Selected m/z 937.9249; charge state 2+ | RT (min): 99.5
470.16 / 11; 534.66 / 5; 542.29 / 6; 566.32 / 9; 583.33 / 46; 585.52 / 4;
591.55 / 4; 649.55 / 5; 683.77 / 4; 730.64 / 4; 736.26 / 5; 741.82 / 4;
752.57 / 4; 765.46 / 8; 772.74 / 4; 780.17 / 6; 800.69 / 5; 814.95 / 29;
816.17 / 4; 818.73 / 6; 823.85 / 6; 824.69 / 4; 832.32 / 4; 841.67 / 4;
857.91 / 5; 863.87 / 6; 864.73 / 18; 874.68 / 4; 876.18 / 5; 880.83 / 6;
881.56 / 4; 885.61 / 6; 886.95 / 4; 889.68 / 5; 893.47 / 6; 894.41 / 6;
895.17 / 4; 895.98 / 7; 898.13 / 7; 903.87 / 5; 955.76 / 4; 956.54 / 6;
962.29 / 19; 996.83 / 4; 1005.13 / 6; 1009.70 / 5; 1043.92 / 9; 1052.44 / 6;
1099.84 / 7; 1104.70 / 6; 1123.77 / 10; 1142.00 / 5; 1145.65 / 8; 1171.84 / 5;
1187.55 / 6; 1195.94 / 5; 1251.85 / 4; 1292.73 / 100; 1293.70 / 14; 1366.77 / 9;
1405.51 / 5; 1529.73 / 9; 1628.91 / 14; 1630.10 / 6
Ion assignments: 470.16: b4; 566.32: b5-NH3; 583.33: b5; 752.57: y7; 1009.70: y10; 1052.44: b9; 1123.77: b10; 1251.85: b12; 1292.73: y12; 1293.70: y12+i; 1366.77: b13; 1529.73: b14; 1628.91: b15; 1630.10: b15+i
Rank 1: NPEEIPWGEAGADYVVE
Probability: 0.99
Molecular formula: C84H119N19O30 | Calculated mass: 1873.8370 Da | Share of listed intensity explained: 44% | Bonds covered: 9 of 16

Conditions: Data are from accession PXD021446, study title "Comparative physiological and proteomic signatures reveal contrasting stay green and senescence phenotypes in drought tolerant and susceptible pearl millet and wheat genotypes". Species listed for the study: Triticum aestivum and [Pennisetum] glaucum subsp. monodii. Proteins were proteolysed with trypsin. Spectra from LTQ Orbitrap Elite, fragmentation method CID. Fragment tolerance: 0.5 m/z.